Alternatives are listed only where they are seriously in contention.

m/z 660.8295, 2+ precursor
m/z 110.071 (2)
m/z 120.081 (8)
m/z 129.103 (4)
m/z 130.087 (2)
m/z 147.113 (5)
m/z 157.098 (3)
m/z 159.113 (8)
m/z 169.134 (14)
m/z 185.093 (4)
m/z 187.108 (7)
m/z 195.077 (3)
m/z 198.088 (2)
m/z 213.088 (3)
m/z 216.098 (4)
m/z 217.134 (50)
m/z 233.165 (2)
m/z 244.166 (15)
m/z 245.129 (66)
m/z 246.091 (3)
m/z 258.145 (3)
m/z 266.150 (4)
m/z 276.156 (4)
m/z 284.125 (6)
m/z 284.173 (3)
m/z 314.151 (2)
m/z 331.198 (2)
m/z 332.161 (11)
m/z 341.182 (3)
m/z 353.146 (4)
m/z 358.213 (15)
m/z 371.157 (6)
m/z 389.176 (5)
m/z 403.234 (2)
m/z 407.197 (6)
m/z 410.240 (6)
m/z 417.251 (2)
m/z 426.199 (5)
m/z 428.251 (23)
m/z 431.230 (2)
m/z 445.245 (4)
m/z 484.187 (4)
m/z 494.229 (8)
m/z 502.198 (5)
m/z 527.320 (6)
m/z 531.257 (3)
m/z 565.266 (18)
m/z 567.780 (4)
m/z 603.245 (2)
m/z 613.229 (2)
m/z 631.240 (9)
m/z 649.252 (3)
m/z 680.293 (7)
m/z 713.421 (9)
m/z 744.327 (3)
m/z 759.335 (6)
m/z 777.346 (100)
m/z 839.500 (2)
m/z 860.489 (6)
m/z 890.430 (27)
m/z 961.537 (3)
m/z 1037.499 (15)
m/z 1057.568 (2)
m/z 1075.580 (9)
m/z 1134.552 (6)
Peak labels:
- 120.08: immonium F
- 129.10: y1-H2O
- 130.09: y1-NH3
- 147.11: y1
- 157.10: int(SP-CO)
- 159.11: a2
- 185.09: int(SP)
- 187.11: b2
- 213.09: int(PD)
- 217.13: int(PF-CO)
- 245.13: int(PF)
- 258.15: y2-H2O
- 266.15: b3-H2O
- 276.16: y2
- 284.13: int(PDA)
- 314.15: int(SPF-H2O)
- 332.16: int(SPF)
- 358.21: int(PFL)
- 371.16: int(PDAS)
- 389.18: y7²⁺
- 403.23: a4
- 407.20: y3
- 431.23: b4
- 445.25: int(SPFL)
- 494.23: y4
- 502.20: int(PDASM)
- 565.27: y5
- 567.78: y10²⁺
- 631.24: int(PDASME)
- 680.29: y6
- 759.34: y7-H2O
- 777.35: y7
- 890.43: y8
- 1037.50: y9
- 1134.55: y10
Top hit: VSPFLPDASMEK
How sure: 99%
Chemical formula: C59H93N13O19S | Monoisotopic mass: 1319.6431 Da | Precursor mass error: +1.0 ppm | Bonds covered: 10 of 11 | Taxon: Homo sapiens

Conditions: Source species: Homo sapiens. Recorded for this sample: clinical group: histologically normal; time: adult; material: retina; extract: SDS-PAGE gel protein fractionation; method: gel fractionation, LTQ Orbitrap Elite; fraction: 03. Proteins were subjected to digestion with trypsin. Fragmentation was carried out by HCD.